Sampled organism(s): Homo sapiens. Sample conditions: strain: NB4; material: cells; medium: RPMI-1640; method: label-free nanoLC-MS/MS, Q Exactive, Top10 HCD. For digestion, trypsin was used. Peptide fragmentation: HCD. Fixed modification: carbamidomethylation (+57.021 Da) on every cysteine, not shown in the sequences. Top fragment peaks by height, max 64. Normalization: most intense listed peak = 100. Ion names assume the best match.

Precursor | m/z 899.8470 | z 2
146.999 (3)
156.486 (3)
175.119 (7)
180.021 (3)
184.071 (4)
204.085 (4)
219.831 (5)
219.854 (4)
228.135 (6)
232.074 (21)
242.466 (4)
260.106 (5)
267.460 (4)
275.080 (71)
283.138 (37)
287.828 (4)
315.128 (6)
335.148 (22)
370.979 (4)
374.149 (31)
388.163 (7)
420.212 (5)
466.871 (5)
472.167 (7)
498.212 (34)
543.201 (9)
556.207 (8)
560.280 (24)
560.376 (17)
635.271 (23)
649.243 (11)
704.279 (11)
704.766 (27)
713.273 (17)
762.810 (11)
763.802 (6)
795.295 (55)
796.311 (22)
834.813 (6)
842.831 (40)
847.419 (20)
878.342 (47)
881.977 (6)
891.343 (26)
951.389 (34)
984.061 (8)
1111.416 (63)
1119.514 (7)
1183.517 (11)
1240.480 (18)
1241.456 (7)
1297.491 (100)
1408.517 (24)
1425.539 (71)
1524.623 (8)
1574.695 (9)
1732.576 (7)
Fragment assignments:
y1: 175.119
y2: 335.148
y3: 498.212
y4: 635.271
y5: 795.295
y7: 951.389
y8: 1111.416
y8++: 556.207
y9: 1240.480
y10: 1297.491
y10++: 649.243
y11: 1425.539
y11++: 713.273
y12: 1524.623
y12++: 762.810
y13++: 842.831
b2: 275.080
b3: 374.149
y11-NH3: 1408.517
y11-H2O++: 704.279
y11-NH3++: 704.766
parent-NH3++: 891.343
VQ internal: 228.135
CV internal: 260.106
QGE internal: 315.128
CVQ internal: 388.163
Candidate: [Carbamyl]-ACVQGECGVCHYCR [99%]
Mass error: -0.5 ppm
Share of listed intensity explained: 69%
Bonds covered: 12 of 13
Protein: Lysine-specific demethylase 2A (KDM2A, Q9Y2K7)
Position in protein: 576-589
Species: Homo sapiens